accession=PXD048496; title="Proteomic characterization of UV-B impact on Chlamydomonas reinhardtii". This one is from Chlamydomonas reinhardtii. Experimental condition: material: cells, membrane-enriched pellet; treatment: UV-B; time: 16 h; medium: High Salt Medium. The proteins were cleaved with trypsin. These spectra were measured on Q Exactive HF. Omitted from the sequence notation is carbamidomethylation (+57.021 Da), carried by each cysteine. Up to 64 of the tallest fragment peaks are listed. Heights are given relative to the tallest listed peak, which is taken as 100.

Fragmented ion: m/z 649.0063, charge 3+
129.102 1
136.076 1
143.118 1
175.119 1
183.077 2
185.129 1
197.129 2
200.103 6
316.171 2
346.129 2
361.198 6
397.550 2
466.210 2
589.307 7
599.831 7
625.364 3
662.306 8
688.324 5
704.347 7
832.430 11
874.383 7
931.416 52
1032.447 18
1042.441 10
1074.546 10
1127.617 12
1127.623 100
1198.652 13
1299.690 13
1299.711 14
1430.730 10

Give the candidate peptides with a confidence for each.
AQLAMMTAPVVKDEWVR - 0.99

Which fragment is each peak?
{"175.12": "y1", "183.08": "b2-NH3", "185.13": "int(LA)", "197.13": "int(PV)", "200.10": "b2", "316.17": "int(LAM)", "589.31": "y4", "599.83": "y10²⁺", "704.35": "y5", "832.43": "y6", "1127.62": "y9", "1198.65": "y10", "1299.71": "y11", "1430.73": "y12"}